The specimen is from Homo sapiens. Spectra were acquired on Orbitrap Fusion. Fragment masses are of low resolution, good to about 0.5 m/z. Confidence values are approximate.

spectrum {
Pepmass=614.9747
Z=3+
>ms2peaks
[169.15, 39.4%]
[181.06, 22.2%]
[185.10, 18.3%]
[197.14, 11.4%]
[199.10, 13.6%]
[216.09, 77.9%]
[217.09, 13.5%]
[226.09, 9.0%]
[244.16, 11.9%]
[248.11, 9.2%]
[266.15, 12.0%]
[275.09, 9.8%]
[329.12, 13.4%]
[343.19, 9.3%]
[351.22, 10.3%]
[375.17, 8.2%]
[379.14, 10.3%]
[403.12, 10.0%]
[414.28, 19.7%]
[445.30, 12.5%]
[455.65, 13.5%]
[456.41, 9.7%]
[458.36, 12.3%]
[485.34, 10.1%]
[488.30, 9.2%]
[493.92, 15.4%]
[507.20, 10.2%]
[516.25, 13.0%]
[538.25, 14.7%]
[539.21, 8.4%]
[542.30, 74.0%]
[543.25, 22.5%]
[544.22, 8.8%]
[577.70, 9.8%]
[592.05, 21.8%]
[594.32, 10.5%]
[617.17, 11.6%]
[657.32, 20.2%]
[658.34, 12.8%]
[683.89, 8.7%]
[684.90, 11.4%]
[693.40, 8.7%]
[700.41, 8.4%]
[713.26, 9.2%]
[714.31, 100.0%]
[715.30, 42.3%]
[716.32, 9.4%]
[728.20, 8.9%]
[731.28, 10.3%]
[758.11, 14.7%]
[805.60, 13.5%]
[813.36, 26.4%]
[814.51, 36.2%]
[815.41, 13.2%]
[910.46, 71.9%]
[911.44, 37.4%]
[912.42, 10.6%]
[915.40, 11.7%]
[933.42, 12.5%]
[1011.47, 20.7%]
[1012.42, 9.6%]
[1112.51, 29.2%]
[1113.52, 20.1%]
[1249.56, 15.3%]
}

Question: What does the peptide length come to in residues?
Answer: 19 residues long.

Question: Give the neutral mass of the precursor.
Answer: 1841.902 Da, where the mass equals 3 times (m/z − 1.00728).

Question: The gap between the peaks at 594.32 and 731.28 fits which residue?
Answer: The spacing comes out at 136.96. That corresponds to histidine (H), residue mass 137.06.

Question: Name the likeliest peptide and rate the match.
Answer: SQLGAHHTTPVGDGAAGTR(+10) [0.99]

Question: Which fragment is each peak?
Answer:
* 714.31 = y_8
* 216.09 = b_2
* 542.30 = y_6
* 910.46 = y_10
* 911.44 = y_10+i
* 814.51 = y_17²⁺
* 1112.51 = y_12
* 813.36 = y_9
* 543.25 = y_6+i
* 1011.47 = y_11
* 657.32 = y_7
* 1113.52 = y_12+i
* 414.28 = y_4
* 185.10 = y_1
* 1249.56 = y_13
* 758.11 = y_16²⁺
* 199.10 = b_2-NH3
* 455.65 = y_10²⁺
* 329.12 = b_3
* 516.25 = b_10²⁺
* 933.42 = b_9
* 458.36 = b_9-H2O²⁺
* 915.40 = b_9-H2O
* 594.32 = b_6
* 731.28 = b_7
* 485.34 = y_5
* 1012.42 = y_11+i
* 343.19 = y_3

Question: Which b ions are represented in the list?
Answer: b2, b3, b6, b7, b9 and b10.

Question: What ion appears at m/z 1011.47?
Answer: The signal at m/z 1011.47 corresponds to y_11, namely the last 11 residues (TPVGDGAAGTR), charge 1+.

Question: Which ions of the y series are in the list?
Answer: y1, y3, y4, y5, y6, y7, y8, y9, y10, y11, y12, y13, y16 and y17.

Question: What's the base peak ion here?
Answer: mz=714.31; ion=y_8; description=the last 8 residues (GDGAAGTR), charge 1+